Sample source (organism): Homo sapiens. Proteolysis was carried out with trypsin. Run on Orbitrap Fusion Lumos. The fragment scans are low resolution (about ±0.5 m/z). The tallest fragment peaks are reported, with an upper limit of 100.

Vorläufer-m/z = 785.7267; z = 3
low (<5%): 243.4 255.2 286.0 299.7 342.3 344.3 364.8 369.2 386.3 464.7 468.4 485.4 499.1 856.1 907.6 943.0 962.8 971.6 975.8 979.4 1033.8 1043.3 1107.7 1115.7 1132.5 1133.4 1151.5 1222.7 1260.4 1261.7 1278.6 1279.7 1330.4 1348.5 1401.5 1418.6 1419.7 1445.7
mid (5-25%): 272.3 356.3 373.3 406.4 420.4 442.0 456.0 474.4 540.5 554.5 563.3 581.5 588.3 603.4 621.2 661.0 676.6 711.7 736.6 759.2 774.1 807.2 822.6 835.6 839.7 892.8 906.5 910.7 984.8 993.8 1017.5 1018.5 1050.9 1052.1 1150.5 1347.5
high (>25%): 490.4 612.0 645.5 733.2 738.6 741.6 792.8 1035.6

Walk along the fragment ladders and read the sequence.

The precursor at m/z 785.7267, charge 3+, has a neutral mass of 2354.158 Da.

y ions: C-terminus first, starting mass water plus a proton (19.018):
y2 272.3: +253.3 = a gap that fits P + R (order open)
y3 373.3: +101.0 = T
y4 474.4: +101.1 = T
y5 588.3: +113.9 = N
y6 645.5: +57.2 = G
y7 792.8: +147.3 = F
y8 906.5: +113.7 = N
y9 1035.6: +129.1 = E
y10 1150.5: +114.9 = D
y11 1278.6: +128.1 = Q
y ion 1445.7: +167.1 = an open gap
From: last y ion; to: whole peptide (MH+); difference: 909.5 = an open gap

With a proton (1.007) as the starting point, the b ladder from the N-terminus reads:
b1 386.3: +385.3 = R with the terminal +229.16
b ion 711.7: +325.4 = an open gap
b ion 839.7: +128.0 = Q
b ion 910.7: +71.0 = A

Partial sequence: [TMT6plex]-R{325.4}QA{167.1}QDENFGNTT{253.3}.

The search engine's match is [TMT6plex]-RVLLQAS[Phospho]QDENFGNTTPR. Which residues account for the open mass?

325.4 = VLL (calculated 325.237)
167.1 = S[Phospho] (calculated 166.998)
253.3 = PR (calculated 253.154)
The peptide's calculated mass is 2354.158 Da.

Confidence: 99%
Fragment ions:
272.3 y2
373.3 y3
386.3 b1
420.4 b5 2+
456.0 b6 2+
468.4 b2-NH3
474.4 y4
490.4 b7-H3PO4 2+
554.5 b8-H3PO4 2+
581.5 b3-NH3
588.3 y5
603.4 b8 2+
612.0 b9-H3PO4 2+
645.5 y6
661.0 b9 2+
676.6 b10-H3PO4 2+
711.7 b4
759.2 y13 2+
792.8 y7
807.2 b12-H3PO4 2+
822.6 b5-NH3
835.6 b13-H3PO4 2+
839.7 b5
856.1 b12 2+
892.8 b14-H3PO4 2+ or b6-H2O
906.5 y8
907.6 y8 iso1
910.7 b6
943.0 b15-H3PO4 2+
993.8 b16-H3PO4 2+
1033.8 b16-H2O 2+
1035.6 y9
1150.5 y10
1151.5 y10 iso1
1222.7 b9-H3PO4
1261.7 y11-NH3
1278.6 y11
1279.7 y11 iso1
1445.7 y12